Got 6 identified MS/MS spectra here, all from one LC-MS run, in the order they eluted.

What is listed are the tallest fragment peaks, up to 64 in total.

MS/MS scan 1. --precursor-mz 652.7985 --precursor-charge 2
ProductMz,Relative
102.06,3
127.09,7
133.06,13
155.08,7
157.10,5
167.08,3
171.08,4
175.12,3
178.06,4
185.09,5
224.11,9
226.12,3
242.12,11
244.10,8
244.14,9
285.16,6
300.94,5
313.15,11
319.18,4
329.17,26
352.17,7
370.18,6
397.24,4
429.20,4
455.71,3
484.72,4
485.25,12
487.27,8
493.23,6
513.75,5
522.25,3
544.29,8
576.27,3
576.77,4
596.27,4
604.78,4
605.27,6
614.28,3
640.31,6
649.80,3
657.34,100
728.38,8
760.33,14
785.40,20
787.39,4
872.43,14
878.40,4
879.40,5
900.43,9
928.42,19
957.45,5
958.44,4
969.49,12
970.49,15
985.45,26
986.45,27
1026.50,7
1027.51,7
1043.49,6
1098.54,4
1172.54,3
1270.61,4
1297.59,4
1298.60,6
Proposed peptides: {"KHYLNEEEEN": 0.90}
Monoisotopic mass: 1303.5681 Da | Matched intensity: 10% | Order taken from the database: K1-E6
Marked peaks:
133.06	y1
785.40	b6
1043.49	b8
522.25	b8 2+
1172.54	b9
244.10	y2-H2O
102.06	imm. E

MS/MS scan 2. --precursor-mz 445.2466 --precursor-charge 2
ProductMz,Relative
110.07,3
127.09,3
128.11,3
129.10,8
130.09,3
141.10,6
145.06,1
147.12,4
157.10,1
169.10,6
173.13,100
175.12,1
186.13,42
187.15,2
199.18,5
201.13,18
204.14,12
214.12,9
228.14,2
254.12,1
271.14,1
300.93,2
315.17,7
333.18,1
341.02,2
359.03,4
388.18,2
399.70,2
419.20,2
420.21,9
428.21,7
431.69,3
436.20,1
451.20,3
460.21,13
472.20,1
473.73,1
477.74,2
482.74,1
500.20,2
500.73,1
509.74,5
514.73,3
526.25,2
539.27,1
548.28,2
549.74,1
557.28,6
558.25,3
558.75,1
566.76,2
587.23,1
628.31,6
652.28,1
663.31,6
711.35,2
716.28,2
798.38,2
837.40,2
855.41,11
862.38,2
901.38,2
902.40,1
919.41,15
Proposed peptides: {"LIDQSTGR": 0.90}
Monoisotopic mass: 888.4665 Da | Matched intensity: 4% | Order taken from the database: Q4-G7
Marked peaks:
175.12	y1
548.28	y5
663.31	y6
199.18	a2
Likely also present: SLNVGSM[Oxidation]AHSEGK, 3+, precursor 444.88. Ions: y1 147.12, b2 201.13, y2 204.14, b3 315.17, y3 333.18, y4 420.21, y5 557.28, y6 628.31, y8 862.38, y9 919.41

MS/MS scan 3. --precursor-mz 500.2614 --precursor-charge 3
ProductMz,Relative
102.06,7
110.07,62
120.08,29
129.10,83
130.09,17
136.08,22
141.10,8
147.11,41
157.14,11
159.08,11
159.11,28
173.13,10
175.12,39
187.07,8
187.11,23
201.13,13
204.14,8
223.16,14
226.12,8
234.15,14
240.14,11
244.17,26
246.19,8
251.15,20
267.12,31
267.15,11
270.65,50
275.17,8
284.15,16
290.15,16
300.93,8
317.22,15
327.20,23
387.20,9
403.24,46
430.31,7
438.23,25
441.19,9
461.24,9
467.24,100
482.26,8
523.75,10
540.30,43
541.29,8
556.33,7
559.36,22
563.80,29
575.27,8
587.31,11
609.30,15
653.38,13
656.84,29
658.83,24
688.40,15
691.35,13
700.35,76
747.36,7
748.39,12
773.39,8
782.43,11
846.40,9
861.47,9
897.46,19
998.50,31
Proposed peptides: {"VSGEKTDELHIDR": 0.99}
Monoisotopic mass: 1497.7423 Da | Matched intensity: 56% | Order taken from the database: G3-E4
Marked peaks:
175.12	y1
290.15	y2
403.24	y3
540.30	y4
270.65	y4 2+
653.38	y5
327.20	y5 2+
782.43	y6
897.46	y7
998.50	y8
563.80	y9 2+
656.84	y11 2+
438.23	y11 3+
700.35	y12 2+
467.24	y12 3+
187.11	b2
846.40	b8
691.35	y12-H2O 2+
226.12	b3-H2O
159.11	a2
159.08	internal-GE-CO
187.07	internal-GE
223.16	internal-LH-CO
251.15	internal-LH
102.06	imm. E
110.07	imm. H

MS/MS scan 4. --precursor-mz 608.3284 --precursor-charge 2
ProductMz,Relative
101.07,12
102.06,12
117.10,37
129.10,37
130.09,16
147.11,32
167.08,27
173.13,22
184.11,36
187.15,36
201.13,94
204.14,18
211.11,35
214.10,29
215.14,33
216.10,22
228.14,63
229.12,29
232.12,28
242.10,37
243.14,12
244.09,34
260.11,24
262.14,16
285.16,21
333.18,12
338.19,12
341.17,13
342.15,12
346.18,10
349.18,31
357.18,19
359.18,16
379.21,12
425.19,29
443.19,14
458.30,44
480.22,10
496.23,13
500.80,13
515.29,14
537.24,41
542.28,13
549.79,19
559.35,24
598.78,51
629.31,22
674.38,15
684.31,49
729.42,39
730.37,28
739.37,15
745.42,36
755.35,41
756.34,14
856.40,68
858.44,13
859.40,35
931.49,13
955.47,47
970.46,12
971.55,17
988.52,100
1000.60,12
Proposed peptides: {"VQGWADTPLTK": 0.99}
Monoisotopic mass: 1214.6295 Da | Matched intensity: 27% | Order taken from the database: V1-Q2, P8-T10
Marked peaks:
147.11	y1
458.30	y4
559.35	y5
674.38	y6
745.42	y7
931.49	y8
988.52	y9
228.14	b2
285.16	b3
542.28	b5
129.10	y1-H2O
130.09	y1-NH3
549.79	y10-H2O 2+
211.11	b2-NH3
101.07	imm. Q

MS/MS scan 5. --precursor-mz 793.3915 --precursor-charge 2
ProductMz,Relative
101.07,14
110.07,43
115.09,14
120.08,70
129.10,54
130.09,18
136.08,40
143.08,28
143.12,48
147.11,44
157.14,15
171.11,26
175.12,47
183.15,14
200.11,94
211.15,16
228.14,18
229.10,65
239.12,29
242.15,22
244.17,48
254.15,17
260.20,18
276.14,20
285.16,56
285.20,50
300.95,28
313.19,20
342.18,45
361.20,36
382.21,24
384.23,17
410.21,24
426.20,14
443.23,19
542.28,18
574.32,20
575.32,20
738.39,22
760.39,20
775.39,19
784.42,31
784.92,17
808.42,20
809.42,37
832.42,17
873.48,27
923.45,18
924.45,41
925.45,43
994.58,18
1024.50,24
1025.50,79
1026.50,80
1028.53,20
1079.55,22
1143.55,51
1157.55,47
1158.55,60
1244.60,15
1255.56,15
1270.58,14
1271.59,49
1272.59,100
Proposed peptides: {"NNLTPDVM[Oxidation]DFYLK": 0.90}
Monoisotopic mass: 1584.7494 Da | Matched intensity: 22% | Order taken from the database: P5-Y11
Marked peaks:
147.11	y1
260.20	y2
1143.55	y9
1244.60	y10
229.10	b2
342.18	b3
443.23	b4
129.10	y1-H2O
130.09	y1-NH3
1079.55	y9-CH4SO
426.20	b4-NH3
120.08	imm. F
136.08	imm. Y

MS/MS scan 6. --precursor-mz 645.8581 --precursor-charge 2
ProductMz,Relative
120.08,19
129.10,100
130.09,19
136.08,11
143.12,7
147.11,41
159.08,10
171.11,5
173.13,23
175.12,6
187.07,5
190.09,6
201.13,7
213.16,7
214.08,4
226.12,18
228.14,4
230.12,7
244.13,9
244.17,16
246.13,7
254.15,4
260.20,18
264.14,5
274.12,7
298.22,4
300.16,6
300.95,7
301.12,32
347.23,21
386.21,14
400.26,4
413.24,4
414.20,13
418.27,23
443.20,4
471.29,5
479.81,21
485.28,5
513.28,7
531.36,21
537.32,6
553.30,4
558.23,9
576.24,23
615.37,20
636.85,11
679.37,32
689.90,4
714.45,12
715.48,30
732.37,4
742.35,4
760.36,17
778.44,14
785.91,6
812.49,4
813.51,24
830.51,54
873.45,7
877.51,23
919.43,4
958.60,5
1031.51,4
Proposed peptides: {"DAGGIVVPFLM[Oxidation]R": 0.99}
Monoisotopic mass: 1289.6802 Da | Matched intensity: 27% | Order taken from the database: D1-A2, P8-M11
Marked peaks:
175.12	y1
679.37	y5
778.44	y6
877.51	y7
187.07	b2
301.12	b4
414.20	b5
513.28	b6
615.37	y5-CH4SO
813.51	y7-CH4SO
159.08	a2
386.21	a5
485.28	a6
636.85	prec-H2O 2+
120.08	imm. F

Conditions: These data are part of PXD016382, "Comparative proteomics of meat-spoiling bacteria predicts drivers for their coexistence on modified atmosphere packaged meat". The sample: material: bacterial cells; medium: meat simulation medium; time: exponential growth phase. Cleaved with trypsin. The measurements used Q Exactive HF-X as the mass spectrometer and HCD for fragmentation.